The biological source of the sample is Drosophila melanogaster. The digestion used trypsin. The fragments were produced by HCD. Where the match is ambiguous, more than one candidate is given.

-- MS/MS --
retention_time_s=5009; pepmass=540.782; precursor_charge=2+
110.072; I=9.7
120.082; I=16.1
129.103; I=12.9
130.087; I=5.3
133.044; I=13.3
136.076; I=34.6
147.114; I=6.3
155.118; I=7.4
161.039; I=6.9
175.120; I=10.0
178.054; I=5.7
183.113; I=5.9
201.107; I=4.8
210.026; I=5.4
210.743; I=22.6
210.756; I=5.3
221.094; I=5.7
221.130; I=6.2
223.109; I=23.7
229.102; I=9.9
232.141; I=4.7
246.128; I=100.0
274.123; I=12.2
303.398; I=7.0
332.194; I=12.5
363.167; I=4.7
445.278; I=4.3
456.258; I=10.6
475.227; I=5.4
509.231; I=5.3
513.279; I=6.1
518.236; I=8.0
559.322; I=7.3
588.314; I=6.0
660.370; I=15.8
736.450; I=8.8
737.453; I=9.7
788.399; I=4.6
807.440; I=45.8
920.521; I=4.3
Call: C[Carbamidomethyl]IFTNINAK - 99%
Molecular formula: C47H77N13O14S; Calculated monoisotopic mass: 1079.5434 Da; Bond coverage: 7 of 8; Observed mass: 1079.549 Da
Marked peaks:
120.082 → immonium F
129.103 → y1-18
130.087 → y1-17
133.044 → a1
147.114 → y1
246.128 → a2
274.123 → b2
332.194 → y3
363.167 → internal FTN
445.278 → y4
559.322 → y5
660.370 → y6
807.440 → y7
920.521 → y8